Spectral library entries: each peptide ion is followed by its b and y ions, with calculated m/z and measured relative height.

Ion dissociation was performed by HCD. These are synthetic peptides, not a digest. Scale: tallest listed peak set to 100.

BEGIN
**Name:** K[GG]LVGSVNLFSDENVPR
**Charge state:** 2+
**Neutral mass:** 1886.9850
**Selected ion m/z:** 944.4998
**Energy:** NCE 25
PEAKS
175.119 → 4 y1 | 272.172 → 48 y2 | 356.229 → 40 b2 | 371.240 → 4 y3 | 455.298 → 96 b3 | 485.283 → 8 y4 |
512.319 → 14 b4 | 599.351 → 17 b5 | 614.326 → 20 y5 | 698.420 → 24 b6 | 729.353 → 10 y6 | 766.889 → 9 y14 2+ |
812.462 → 11 b7 | 816.385 → 33 y7 | 823.431 → 7 y15 2+ | 925.547 → 26 b8 | 963.453 → 57 y8 | 1072.615 → 17 b9 |
1076.537 → 23 y9 | 1190.580 → 58 y10 | 1274.674 → 7 b11 | 1289.648 → 27 y11 | 1376.680 → 18 y12 | 1433.702 → 100 y13 |
1517.759 → 5 b13 | 1532.770 → 59 y14 | 1616.828 → 22 b14 | 1645.854 → 8 y15
END

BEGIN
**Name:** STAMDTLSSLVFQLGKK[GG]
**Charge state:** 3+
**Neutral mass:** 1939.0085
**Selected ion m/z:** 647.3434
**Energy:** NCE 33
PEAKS
189.087 → 36 b2 | 260.124 → 15 b3 | 261.156 → 33 y1 | 389.251 → 20 y2 | 391.165 → 3 b4 | 417.745 → 5 y6 2+ |
446.272 → 74 y3 | 506.192 → 4 b5 | 559.356 → 57 y4 | 607.239 → 8 b6 | 610.854 → 4 y10 2+ | 687.415 → 26 y5 |
717.919 → 3 y12 2+ | 720.323 → 5 b7 | 775.433 → 5 y13 2+ | 834.483 → 100 y6 | 933.552 → 32 y7 | 1046.636 → 10 y8 |
1133.668 → 16 y9 | 1220.700 → 30 y10 | 1333.784 → 5 y11 | 1434.832 → 4 y12
END

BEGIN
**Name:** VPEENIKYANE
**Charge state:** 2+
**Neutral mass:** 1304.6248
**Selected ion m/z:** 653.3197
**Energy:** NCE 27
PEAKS
148.060 → 4 y1 | 197.128 → 6 b2 | 262.103 → 9 y2 | 326.171 → 3 b3 | 333.140 → 2 y3 | 455.214 → 2 b4 |
496.204 → 3 y4 | 522.772 → 2 b9 2+ | 569.257 → 2 b5 | 603.786 → 100 y10 2+ | 624.299 → 10 y5 | 682.341 → 5 b6 |
810.436 → 2 b7 | 851.426 → 4 y7 | 973.499 → 2 b8 | 980.468 → 6 y8 | 1044.536 → 4 b9 | 1109.511 → 8 y9 |
1158.579 → 1 b10 | 1206.564 → 3 y10
END

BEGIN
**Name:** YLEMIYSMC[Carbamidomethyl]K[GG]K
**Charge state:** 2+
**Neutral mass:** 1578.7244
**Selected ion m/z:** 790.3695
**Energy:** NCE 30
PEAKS
147.113 → 5 y1 | 277.155 → 52 b2 | 389.251 → 13 y2 | 406.197 → 57 b3 | 537.238 → 25 b4 | 549.281 → 19 y3 |
650.322 → 6 b5 | 652.296 → 2 y9 2+ | 680.322 → 18 y4 | 708.838 → 2 y10 2+ | 767.354 → 50 y5 | 813.385 → 2 b6 |
930.417 → 100 y6 | 1043.501 → 38 y7 | 1174.542 → 29 y8 | 1303.584 → 27 y9 | 1416.668 → 2 y10
END

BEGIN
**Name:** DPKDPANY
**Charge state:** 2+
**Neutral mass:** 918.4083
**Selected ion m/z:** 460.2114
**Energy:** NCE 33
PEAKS
182.081 → 100 y1 | 213.087 → 11 b2 | 277.134 → 7 b5 2+ | 296.124 → 18 y2 | 341.182 → 56 b3 | 456.209 → 87 b4 |
464.214 → 5 y4 | 553.262 → 29 b5 | 624.299 → 82 b6 | 738.342 → 14 b7
END

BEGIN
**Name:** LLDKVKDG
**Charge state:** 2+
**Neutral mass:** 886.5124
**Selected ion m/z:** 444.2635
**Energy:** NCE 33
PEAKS
191.066 → 12 y2 | 227.175 → 20 b2 | 273.666 → 3 y5 2+ | 319.161 → 54 y3 | 331.179 → 9 y6 2+ | 342.202 → 4 b3 |
387.721 → 27 y7 2+ | 406.747 → 4 b7 2+ | 418.230 → 25 y4 | 470.297 → 3 b4 | 546.325 → 30 y5 | 569.366 → 5 b5 |
661.352 → 100 y6 | 774.436 → 42 y7
END

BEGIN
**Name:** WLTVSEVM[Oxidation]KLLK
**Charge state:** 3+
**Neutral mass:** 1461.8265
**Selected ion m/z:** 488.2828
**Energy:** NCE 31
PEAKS
147.113 → 48 y1 | 187.144 → 12 y3 2+ | 260.197 → 26 y2 | 300.171 → 25 b2 | 324.709 → 4 y5 2+ | 373.281 → 11 y3 |
374.243 → 16 y6 2+ | 401.218 → 6 b3 | 438.765 → 4 y7 2+ | 482.281 → 73 y8 2+ | 501.376 → 17 y4 | 531.815 → 47 y9 2+ |
582.339 → 98 y10 2+ | 638.881 → 62 y11 2+ | 648.411 → 26 y5 | 747.480 → 27 y6 | 876.522 → 16 y7 | 963.554 → 100 y8 |
1062.623 → 16 y9
END

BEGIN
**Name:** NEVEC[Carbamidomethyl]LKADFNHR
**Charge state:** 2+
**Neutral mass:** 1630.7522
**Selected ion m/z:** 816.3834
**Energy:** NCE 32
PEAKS
175.119 → 35 y1 | 244.093 → 80 b2 | 312.178 → 5 y2 | 343.161 → 40 b3 | 426.221 → 5 y3 | 472.204 → 15 b4 |
573.289 → 65 y4 | 580.785 → 20 y9 2+ | 645.306 → 20 y10 2+ | 688.316 → 40 y5 | 694.841 → 35 y11 2+ | 745.319 → 5 b6 |
759.353 → 100 y6 | 887.448 → 70 y7 | 1000.532 → 35 y8 | 1059.478 → 5 b9 | 1160.563 → 45 y9 | 1289.606 → 40 y10
END

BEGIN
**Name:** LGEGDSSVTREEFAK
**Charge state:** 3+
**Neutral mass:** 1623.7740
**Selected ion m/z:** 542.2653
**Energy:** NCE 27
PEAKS
147.113 → 2 y1 | 171.113 → 12 b2 | 218.150 → 1 y2 | 300.155 → 3 b3 | 365.218 → 1 y3 | 440.730 → 1 y7 2+ |
490.264 → 2 y8 2+ | 533.780 → 3 y9 2+ | 577.296 → 9 y10 2+ | 634.810 → 5 y11 2+ | 663.320 → 33 y12 2+ | 727.842 → 39 y13 2+ |
756.352 → 100 y14 2+
END

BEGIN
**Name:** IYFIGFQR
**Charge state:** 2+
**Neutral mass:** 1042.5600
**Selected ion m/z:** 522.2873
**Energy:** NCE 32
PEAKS
175.119 → 7 y1 | 277.155 → 34 b2 | 303.178 → 2 y2 | 424.223 → 7 b3 | 450.246 → 4 y3 | 507.267 → 47 y4 |
620.352 → 38 y5 | 767.420 → 100 y6 | 930.483 → 26 y7
END

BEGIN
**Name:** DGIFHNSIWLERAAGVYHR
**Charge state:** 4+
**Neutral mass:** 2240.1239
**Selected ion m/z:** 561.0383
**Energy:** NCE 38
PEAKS
156.593 → 2 y2 2+ | 173.056 → 3 b2 | 175.119 → 30 y1 | 238.124 → 5 y3 2+ | 286.140 → 7 b3 | 312.178 → 10 y2 |
465.257 → 8 y8 2+ | 475.241 → 15 y3 | 529.778 → 17 y9 2+ | 570.267 → 5 b5 | 574.310 → 2 y4 | 586.320 → 54 y10 2+ |
603.648 → 9 y15 3+ | 631.331 → 7 y5 | 652.671 → 3 y16 3+ | 679.360 → 100 y11 2+ | 684.310 → 7 b6 | 702.368 → 5 y6 |
734.870 → 2 b12 2+ | 735.902 → 7 y12 2+ | 770.389 → 3 b13 2+ | 771.342 → 18 b7 | 773.405 → 9 y7 | 779.418 → 13 y13 2+ |
834.418 → 3 b15 2+ | 836.439 → 32 y14 2+ | 883.952 → 2 b16 2+ | 884.426 → 5 b8 | 904.969 → 5 y15 2+ | 978.503 → 3 y16 2+ |
1183.589 → 4 b10
END

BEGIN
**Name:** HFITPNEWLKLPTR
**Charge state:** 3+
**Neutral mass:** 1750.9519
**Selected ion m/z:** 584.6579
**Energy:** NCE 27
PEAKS
175.119 → 6 y1 | 285.135 → 60 b2 | 307.703 → 12 y5 2+ | 364.245 → 4 y6 2+ | 373.219 → 33 y3 | 398.219 → 7 b3 |
420.206 → 6 b7 2+ | 457.285 → 16 y7 2+ | 486.303 → 35 y4 | 499.266 → 14 b4 | 513.246 → 7 b8 2+ | 569.788 → 2 b9 2+ |
578.827 → 2 y9 2+ | 614.398 → 57 y5 | 627.354 → 80 y10 2+ | 677.878 → 58 y11 2+ | 690.377 → 8 b11 2+ | 710.362 → 8 b6 |
727.482 → 29 y6 | 734.420 → 100 y12 2+ | 807.954 → 81 y13 2+ | 839.405 → 40 b7 | 913.562 → 13 y7 | 1025.484 → 18 b8 |
1042.604 → 2 y8 | 1138.568 → 13 b9 | 1253.700 → 11 y10
END

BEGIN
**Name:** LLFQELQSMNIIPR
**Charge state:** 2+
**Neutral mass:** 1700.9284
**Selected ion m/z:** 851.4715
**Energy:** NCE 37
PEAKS
175.119 → 31 y1 | 227.175 → 61 b2 | 272.172 → 100 y2 | 374.244 → 5 b3 | 385.256 → 34 y3 | 498.340 → 9 y4 |
502.302 → 3 b4 | 612.383 → 23 y5 | 631.345 → 8 b5 | 743.423 → 20 y6 | 744.429 → 6 b6 | 830.455 → 71 y7 |
958.514 → 75 y8 | 959.520 → 21 b8 | 1071.598 → 71 y9 | 1200.641 → 59 y10 | 1328.699 → 28 y11 | 1475.767 → 19 y12
END